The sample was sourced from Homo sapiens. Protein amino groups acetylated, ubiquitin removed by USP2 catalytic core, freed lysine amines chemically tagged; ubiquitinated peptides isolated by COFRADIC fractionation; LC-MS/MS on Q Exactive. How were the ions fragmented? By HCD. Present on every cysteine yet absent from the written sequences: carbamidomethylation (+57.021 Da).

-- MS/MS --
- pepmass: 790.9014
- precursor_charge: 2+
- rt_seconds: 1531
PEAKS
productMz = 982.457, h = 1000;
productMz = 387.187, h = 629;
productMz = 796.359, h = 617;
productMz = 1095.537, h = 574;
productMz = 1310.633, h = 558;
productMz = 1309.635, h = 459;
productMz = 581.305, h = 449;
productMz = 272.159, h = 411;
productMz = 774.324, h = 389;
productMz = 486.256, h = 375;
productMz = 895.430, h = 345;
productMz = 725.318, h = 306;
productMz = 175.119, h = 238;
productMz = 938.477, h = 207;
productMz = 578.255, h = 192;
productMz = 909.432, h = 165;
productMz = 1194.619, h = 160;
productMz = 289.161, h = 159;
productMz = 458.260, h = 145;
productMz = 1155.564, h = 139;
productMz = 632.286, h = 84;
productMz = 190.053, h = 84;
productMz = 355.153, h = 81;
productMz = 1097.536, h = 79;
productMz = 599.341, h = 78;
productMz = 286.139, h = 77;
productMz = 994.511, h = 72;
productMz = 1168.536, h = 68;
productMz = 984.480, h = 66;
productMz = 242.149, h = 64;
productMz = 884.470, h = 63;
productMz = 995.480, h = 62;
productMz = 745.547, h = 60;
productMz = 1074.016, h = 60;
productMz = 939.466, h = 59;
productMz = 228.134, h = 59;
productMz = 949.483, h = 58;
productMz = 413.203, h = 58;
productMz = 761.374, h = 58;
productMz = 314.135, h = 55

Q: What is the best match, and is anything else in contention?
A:
  [+42.0106]-TKDVLSVAFSSDNR (99%)

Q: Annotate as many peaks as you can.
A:
| m/z | ion |
|---|---|
| 175.119 | y1 |
| 272.159 | b2 |
| 289.161 | y2 |
| 387.187 | b3 |
| 458.260 | a4 |
| 486.256 | b4 |
| 578.255 | y5 |
| 599.341 | b5 |
| 725.318 | y6 |
| 796.359 | y7 |
| 895.430 | y8 |
| 982.457 | y9 |
| 1095.537 | y10 |
| 1194.619 | y11 |
| 1309.635 | y12 |
| 1310.633 | y12 M+1 |